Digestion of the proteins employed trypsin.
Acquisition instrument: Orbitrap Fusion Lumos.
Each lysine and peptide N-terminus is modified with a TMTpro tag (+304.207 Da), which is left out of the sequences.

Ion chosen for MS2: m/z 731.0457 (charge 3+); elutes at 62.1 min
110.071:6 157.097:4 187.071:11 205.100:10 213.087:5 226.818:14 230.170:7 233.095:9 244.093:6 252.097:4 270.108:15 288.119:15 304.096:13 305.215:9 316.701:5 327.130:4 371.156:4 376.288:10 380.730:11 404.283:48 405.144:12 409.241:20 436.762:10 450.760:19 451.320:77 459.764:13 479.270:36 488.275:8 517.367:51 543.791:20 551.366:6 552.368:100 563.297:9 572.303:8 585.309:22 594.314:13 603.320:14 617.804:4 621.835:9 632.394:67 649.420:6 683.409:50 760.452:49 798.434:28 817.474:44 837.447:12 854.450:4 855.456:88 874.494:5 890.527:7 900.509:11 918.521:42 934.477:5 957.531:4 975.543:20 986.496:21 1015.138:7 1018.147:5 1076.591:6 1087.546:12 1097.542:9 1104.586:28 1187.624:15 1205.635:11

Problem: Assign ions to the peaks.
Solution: y2 at 552.368, y5 at 855.456, y1 at 451.320, b3 at 632.394, b2 at 517.367, y3 at 683.409, b4 at 760.452, b1 at 404.283, b5 at 817.474, b6 at 918.521, y4 at 798.434, b8 at 1104.586, y6 at 986.496, b7 at 975.543, internal-TGE at 288.119, b9-H2O at 1187.624, internal-TGE-H2O at 270.108, internal-MGD at 304.096, y5-H2O at 837.447, internal-TMGD at 405.144, y7 at 1087.546, b6-H2O at 900.509, b9 at 1205.635, internal-GE at 187.071, internal-TM-CO at 205.100, a1 at 376.288, tag ion at 305.215, internal-TM at 233.095, a6 at 890.527, internal-DQ at 244.093, a8 at 1076.591, b7-H2O at 957.531

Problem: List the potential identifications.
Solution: VIDQGTGETMGDMTK
Conf.: 0.99

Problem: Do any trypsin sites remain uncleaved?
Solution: None.

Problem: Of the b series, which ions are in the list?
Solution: b1, b2, b3, b4, b5, b6, b7, b8 and b9.

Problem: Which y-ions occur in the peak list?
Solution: y1, y2, y3, y4, y5, y6 and y7.

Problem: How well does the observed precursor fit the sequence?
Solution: m/z calculated: 731.0459. Resulting error: -0.2 ppm.